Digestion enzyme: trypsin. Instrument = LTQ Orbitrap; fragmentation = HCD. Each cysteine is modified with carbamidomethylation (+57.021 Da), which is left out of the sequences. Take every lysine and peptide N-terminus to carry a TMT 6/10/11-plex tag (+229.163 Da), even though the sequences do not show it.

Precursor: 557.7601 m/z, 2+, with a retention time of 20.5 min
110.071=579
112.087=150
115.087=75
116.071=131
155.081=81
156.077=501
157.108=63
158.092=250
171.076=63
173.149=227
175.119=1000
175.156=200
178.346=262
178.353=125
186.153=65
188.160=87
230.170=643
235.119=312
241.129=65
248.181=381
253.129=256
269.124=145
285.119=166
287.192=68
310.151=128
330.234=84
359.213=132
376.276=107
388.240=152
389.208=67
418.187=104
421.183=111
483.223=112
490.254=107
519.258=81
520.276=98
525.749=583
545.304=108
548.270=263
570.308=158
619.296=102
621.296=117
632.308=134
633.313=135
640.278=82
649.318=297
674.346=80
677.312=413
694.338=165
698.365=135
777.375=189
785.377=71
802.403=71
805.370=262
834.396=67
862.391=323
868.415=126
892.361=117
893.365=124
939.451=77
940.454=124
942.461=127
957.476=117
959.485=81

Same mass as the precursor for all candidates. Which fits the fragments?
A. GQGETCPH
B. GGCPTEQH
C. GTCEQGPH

Answer: C
Matches among the b and y ions: 4 for A, 2 for B and 9 for C.

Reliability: 0.99
Assignments:
m/z 110.071: immonium H
m/z 156.077: y1
m/z 230.170: cleaved tag
m/z 235.119: y2-H2O
m/z 253.129: y2
m/z 287.192: b1
m/z 310.151: y3
m/z 388.240: b2
m/z 421.183: y4-NH3
m/z 520.276: a3
m/z 548.270: b3
m/z 649.318: a4
m/z 677.312: b4
m/z 777.375: a5
m/z 805.370: b5
m/z 834.396: a6
m/z 862.391: b6